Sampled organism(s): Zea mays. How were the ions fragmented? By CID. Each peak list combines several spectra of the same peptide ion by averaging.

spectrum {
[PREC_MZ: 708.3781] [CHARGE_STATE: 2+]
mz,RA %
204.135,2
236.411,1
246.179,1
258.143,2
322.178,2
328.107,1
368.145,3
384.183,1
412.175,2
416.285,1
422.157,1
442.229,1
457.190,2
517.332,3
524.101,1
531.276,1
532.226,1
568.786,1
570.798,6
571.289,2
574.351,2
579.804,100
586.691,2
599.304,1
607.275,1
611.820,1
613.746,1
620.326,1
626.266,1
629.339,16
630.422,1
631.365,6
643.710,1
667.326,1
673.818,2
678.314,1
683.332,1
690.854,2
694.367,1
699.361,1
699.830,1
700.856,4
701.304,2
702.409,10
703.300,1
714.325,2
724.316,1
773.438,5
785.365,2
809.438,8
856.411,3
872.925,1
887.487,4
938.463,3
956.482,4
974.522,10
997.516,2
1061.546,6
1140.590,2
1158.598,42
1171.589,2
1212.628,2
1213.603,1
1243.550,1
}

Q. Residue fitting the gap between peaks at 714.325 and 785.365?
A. A gap of 71.040 fits alanine (A), residue mass 71.037.

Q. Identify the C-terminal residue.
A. Lysine [K].

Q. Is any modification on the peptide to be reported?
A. No.

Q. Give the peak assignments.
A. y2 +GK = 204.135, y4 +LV = 416.285, y5 +T = 517.332, y6 +G = 574.351, y7 +G = 631.365, y8 +A = 702.409, y9 +A = 773.438, y10 +N = 887.487, y11 +S = 974.522, y12 +S = 1061.546, y12^2 = 531.276, y13 +P = 1158.598, y13^2 = 579.804, y14^2 +V = 629.339, b3 +SAV = 258.143, b5 +PS = 442.229, b8 +SNA = 714.325, b9 +A = 785.365, b14 = 1212.628, y13-18 = 1140.590, y13-18^2 = 570.798, y13-17^2 = 571.289, y14-18^2 = 620.326, b7-17 = 626.266, parent-18^2 = 699.361

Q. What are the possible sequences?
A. SAVPSSNAAGGTLVGK
ID confidence: 99%

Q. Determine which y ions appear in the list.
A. y2, y4, y5, y6, y7, y8, y9, y10, y11, y12, y13 and y14.